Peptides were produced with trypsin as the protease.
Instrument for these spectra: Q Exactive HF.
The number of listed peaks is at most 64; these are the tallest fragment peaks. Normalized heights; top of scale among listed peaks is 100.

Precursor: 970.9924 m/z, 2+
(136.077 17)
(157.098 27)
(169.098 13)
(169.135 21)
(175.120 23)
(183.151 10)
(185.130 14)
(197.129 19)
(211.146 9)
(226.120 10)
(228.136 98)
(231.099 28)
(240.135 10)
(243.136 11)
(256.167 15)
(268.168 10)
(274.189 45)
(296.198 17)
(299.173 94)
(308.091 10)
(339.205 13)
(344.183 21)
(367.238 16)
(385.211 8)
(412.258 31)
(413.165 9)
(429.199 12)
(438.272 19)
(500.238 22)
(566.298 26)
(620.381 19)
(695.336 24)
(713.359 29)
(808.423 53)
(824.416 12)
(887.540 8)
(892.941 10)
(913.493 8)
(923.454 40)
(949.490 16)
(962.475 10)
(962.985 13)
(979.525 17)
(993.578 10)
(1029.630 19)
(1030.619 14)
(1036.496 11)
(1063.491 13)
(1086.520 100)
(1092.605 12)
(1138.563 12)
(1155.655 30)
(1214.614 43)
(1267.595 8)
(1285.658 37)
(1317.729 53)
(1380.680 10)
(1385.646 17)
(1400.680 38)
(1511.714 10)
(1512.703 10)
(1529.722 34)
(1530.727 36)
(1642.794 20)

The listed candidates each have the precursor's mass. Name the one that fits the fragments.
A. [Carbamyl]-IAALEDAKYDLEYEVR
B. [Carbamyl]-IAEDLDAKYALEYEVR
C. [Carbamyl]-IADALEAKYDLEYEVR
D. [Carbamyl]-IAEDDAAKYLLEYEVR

A, sequence [Carbamyl]-IAALEDAKYDLEYEVR. Match counts for b and y ions: 17 for A, 8 for B, 12 for C and 9 for D.

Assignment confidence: probable
Ions assigned: immonium Y = 136.08, b1 = 157.10, y1 = 175.12, internal-AL = 185.13, b2 = 228.14, internal-LE = 243.14, internal-AAL = 256.17, y2 = 274.19, b3 = 299.17, internal-AALE = 385.21, b4 = 412.26, internal-ALED = 429.20, y4 = 566.30, y5 = 695.34, y6 = 808.42, y15^2 = 892.94, y7 = 923.45, precursor-NH3^2 = 962.48, precursor-NH3^2 iso1 = 962.99, y8 = 1086.52, y9 = 1214.61, y10 = 1285.66, y11 = 1400.68, y12-H2O = 1511.71, y12-NH3 = 1512.70, y12 = 1529.72, y12 iso1 = 1530.73, y13 = 1642.79